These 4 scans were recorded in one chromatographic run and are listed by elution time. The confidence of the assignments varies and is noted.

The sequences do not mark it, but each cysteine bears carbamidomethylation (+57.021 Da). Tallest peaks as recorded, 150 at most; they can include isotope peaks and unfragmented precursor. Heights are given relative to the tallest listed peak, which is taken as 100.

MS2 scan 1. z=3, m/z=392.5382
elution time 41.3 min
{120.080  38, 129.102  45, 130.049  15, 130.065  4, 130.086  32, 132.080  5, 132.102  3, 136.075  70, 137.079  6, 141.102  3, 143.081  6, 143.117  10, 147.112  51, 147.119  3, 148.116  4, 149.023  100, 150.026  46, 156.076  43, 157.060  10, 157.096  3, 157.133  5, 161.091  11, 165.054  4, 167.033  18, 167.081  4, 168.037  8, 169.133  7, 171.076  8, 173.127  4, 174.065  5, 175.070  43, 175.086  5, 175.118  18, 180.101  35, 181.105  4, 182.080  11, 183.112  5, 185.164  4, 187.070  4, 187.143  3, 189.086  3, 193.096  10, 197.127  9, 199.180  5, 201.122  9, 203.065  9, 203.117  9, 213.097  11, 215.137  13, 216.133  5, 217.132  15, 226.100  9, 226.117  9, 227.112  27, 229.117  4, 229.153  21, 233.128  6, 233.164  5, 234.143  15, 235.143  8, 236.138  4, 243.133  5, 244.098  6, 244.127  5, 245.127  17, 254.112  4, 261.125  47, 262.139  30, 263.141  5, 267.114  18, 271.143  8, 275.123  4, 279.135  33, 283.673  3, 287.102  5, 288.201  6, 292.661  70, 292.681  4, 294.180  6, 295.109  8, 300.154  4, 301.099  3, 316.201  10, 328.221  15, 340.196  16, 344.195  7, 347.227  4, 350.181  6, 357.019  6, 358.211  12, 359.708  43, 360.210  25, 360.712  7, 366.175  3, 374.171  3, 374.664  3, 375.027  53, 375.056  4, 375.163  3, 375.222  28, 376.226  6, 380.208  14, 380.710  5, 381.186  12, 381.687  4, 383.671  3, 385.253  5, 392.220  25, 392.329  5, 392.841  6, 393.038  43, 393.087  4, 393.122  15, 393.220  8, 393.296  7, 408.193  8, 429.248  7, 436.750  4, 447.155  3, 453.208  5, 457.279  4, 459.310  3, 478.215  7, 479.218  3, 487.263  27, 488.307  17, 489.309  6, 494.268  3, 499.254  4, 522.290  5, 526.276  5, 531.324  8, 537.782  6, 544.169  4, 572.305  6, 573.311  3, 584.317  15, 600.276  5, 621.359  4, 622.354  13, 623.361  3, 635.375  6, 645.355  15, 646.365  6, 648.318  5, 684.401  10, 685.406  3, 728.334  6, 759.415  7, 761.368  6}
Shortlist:
- TSDLHFQISK (prob. 0.90)
Ion assignments: 147.112 y1 | 129.102 y1-18 | 120.080 Imm-F | 130.086 y1-17 | 234.143 y2 | 380.208 y6^2 | 622.354 y5 | 161.091 a2 | 171.076 b2-18 | 759.415 y6 | 537.782 y9^2 | 380.710 y6^2 iso1 | 216.133 y2-18 | 457.279 y4-18 | 347.227 y3 | 148.116 y1 iso1 | 436.750 y7^2 | 494.268 y8^2 | 623.361 y5 iso1 | 189.086 b2

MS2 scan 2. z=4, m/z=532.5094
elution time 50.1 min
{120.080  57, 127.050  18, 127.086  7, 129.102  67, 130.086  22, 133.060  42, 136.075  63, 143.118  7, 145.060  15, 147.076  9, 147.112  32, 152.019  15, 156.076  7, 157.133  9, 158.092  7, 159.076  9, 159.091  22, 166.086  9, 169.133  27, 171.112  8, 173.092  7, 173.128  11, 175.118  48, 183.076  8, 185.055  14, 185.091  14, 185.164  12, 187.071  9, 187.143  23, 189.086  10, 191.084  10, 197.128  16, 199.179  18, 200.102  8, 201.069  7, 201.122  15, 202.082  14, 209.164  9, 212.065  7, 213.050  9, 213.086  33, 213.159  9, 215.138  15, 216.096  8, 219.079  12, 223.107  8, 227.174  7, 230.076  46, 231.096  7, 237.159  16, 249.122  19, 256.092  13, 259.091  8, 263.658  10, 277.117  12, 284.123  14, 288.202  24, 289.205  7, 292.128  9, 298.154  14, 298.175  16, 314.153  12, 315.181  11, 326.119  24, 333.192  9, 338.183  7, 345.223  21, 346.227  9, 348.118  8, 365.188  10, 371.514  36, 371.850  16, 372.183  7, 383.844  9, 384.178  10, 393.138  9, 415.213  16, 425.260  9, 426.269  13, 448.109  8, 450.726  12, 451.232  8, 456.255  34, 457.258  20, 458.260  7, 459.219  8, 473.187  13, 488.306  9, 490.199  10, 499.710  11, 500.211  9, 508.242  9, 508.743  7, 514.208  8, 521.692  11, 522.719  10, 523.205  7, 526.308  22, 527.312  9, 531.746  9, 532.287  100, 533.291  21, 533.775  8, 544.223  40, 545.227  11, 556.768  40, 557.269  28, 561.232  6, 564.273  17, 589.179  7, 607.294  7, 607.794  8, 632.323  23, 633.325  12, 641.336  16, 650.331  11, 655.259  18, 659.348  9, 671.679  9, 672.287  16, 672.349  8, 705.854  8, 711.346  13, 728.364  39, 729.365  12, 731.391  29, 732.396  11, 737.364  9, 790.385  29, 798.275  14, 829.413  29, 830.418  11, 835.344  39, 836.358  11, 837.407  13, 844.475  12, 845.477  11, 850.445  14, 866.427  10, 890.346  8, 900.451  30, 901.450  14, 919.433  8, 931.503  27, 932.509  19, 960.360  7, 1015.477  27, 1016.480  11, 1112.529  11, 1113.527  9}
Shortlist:
- GSEEWKPVTPDATSDTHLR with an M+1 precursor (prob. 0.99)
Ion assignments: 175.118 y1 | 556.768 y10^2 | 728.364 y6 | 371.514 y10^3 | 900.451 y8 | 829.413 y7 | 557.269 y10^2 iso1 | 1015.477 y9 | 288.202 y2 | 159.091 Imm-W | 526.308 y4 | 127.050 b2-18 | 371.850 y10^3 iso1 | 298.175 PVT internal | 641.336 y5 | 415.213 y7^2 | 145.060 b2 | 901.450 y8 iso1 | 284.123 PDA internal | 426.269 KPVT internal | 711.346 y6-17 | 256.092 b3-18 | 450.726 y8^2 | 729.365 y6 iso1 | 1112.529 y10 | 1016.480 y9 iso1 | 830.418 y7 iso1 | 263.658 y4^2 | 508.242 y9^2 | 1113.527 y10 iso1 | 425.260 y3 | 527.312 y4 iso1 | 451.232 y8^2 iso1 | 607.794 y11^2 iso1 | 289.205 y2 iso1 | 607.294 y11^2 | 158.092 y1-17 | 372.183 y10^3 iso2 | 508.743 y9^2 iso1

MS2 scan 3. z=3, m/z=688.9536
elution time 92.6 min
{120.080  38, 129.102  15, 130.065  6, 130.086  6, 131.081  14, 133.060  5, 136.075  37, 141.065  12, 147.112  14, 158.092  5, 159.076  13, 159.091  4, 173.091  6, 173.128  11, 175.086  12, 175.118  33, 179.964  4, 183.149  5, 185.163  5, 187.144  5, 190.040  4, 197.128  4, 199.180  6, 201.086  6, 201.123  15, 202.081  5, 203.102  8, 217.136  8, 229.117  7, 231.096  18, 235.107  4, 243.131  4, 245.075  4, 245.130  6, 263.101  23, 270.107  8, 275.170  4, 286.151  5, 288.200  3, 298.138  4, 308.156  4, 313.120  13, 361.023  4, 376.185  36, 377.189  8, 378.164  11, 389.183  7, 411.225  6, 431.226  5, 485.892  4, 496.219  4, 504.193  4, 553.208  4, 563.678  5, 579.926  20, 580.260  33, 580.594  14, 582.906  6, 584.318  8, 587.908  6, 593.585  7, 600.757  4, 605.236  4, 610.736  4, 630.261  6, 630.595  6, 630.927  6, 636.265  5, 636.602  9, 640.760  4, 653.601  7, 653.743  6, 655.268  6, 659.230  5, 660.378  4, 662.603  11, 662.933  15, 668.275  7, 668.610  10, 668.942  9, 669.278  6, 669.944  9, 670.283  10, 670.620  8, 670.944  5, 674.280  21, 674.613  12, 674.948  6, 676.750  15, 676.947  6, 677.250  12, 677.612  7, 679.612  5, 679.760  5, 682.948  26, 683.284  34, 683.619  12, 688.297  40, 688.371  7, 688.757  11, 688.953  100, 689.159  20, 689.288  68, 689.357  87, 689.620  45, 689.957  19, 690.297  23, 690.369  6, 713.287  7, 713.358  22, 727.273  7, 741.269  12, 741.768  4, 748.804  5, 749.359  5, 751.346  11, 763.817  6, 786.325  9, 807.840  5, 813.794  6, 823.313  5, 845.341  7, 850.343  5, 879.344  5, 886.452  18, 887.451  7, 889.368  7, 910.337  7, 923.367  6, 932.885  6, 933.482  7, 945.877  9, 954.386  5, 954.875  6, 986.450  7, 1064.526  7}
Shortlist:
- GTEYTMSGLTTGDEYVFR with a calcium ion in place of two protons (+37.947 Da); the site is not settled (prob. 0.40)
Ion assignments: 688.953 parent^3 | 689.288 parent^3 iso1 | 689.620 parent^3 iso2 | 120.080 Imm-F | 136.075 Imm-Y | 683.284 parent-18^3 iso1 | 175.118 y1 | 682.948 parent-18^3 | 713.358 y5 | 689.957 parent^3 iso3 | 131.081 a2 | 159.076 b2 | 141.065 b2-18 | 683.619 parent-18^3 iso2 | 670.283 y17^3 iso1 | 636.602 y16^3 iso1 | 669.944 y17^3 | 670.620 y17^3 iso2 | 584.318 y4 | 270.107 b3-18 | 889.368 y15^2 | 389.183 MSGL internal | 807.840 y14^2 | 636.265 y16^3 | 158.092 y1-17 | 748.804 y13-17^2 | 504.193 y8-17^2

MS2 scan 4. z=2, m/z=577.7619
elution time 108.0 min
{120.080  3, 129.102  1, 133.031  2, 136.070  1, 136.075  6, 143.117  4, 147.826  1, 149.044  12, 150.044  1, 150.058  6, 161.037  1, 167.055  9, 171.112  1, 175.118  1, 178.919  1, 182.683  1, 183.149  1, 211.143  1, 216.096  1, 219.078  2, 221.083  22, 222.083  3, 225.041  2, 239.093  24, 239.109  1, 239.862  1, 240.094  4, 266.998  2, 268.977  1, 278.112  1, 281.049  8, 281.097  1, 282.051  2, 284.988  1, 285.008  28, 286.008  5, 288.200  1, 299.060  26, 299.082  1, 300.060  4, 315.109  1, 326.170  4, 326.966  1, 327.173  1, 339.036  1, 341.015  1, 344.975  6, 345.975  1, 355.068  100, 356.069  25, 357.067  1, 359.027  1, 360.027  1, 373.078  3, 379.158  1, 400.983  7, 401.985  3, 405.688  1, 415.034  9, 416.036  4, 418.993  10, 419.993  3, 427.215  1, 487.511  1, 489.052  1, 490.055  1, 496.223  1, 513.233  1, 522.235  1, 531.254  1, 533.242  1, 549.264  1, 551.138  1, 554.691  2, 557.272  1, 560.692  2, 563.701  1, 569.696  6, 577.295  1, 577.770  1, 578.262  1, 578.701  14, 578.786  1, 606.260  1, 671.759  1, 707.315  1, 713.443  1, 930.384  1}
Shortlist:
- GIYNTPLDMM (prob. 0.70)
Ion assignments: 150.058 y1 | 136.075 Imm-Y | 143.117 a2 | 606.260 y5 | 171.112 b2 | 281.097 y2 | 549.264 b5 | 531.254 b5-18

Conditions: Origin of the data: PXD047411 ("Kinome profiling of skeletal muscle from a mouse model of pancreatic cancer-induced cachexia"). The sample was taken from Mus musculus. Experimental condition: strain: C57BL/6J; material: quadriceps muscle; extract: multiplexed kinase inhibitor bead enrichment. The enzyme used for digestion was trypsin. The instrument was Q Exactive HF, and the fragmentation method was HCD.